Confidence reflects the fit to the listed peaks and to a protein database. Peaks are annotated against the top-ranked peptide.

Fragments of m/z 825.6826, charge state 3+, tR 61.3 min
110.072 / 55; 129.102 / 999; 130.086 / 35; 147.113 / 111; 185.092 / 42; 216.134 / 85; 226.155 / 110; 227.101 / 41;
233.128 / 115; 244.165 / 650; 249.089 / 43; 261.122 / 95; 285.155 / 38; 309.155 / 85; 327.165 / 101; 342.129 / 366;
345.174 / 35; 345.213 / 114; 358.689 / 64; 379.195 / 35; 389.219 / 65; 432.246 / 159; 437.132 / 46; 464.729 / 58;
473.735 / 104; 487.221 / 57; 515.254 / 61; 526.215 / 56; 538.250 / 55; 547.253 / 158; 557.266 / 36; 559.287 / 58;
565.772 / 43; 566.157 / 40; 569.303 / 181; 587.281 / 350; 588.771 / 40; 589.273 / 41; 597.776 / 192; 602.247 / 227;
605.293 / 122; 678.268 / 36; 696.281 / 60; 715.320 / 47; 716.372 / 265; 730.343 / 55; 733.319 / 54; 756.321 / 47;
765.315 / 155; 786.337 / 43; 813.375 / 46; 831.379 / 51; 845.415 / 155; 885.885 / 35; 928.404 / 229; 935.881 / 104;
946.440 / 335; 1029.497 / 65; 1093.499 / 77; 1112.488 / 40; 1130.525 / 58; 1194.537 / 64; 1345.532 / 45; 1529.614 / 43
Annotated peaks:
147.113,y1 +K
244.165,y2 +P
345.213,y3 +T
432.246,y4 +S
569.303,y5 +H
285.155,y5++
716.372,y6 +F
358.689,y6++
845.415,y7 +E
473.735,y8++ +T
1093.499,y9 +M(+15.99)
547.253,y9++
1194.537,y10 +T
597.776,y10++
1345.532,y11 +C(+47.98)
1529.614,y13 +PS
765.315,y13++
935.881,y16++ +PED
345.174,b3 +ESK
605.293,b5 +PY
831.379,b7 +PE
129.102,y1-H2O
130.086,y1-NH3
226.155,y2-H2O
464.729,y8-H2O++
1029.497,y9-CH4SO
515.254,y9-CH4SO++
538.250,y9-H2O++
588.771,y10-H2O++
733.319,y13-CH4SO++
327.165,b3-H2O
587.281,b5-H2O
813.375,b7-H2O
928.404,b8-H2O
1112.488,b10-H2O
185.092,int. PS
216.134,int. SK
227.101,int. PE
233.128,int. PY-CO
249.089,int. TM(+15.99)
261.122,int. PY
342.129,int. PED
389.219,int. KPY
437.132,int. PSC(+47.98)T
487.221,int. PYPE
526.215,int. PEDPS
602.247,int. PYPED
110.072,Imm-H
589.273,y10-H2O++ 13C
Peptide call: ESKPYPEDPSC(+47.98)TM(+15.99)TEFHSTPK (very likely, 90%)
Theoretical neutral mass: 2474.0254 Da
Precursor mass error: +0.2 ppm
Intensity explained: 86%
Bonds covered: 15 of 20
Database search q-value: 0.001
From protein: Aminopeptidase N (Anpep, P97449)
Location: 253-273
Organism: Mus musculus
Precursor neutral mass: 2474.026 Da
Residues whose order the peaks leave open: E1-K3, P4-Y5, P6-E7, P9-S10

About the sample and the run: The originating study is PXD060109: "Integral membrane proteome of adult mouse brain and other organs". Species sampled: Mus musculus. Conditions of this sample: genotype: wild type; material: intestine; extract: integral membrane fraction (carbonate-extracted); time: adult. Proteolytic enzyme: trypsin.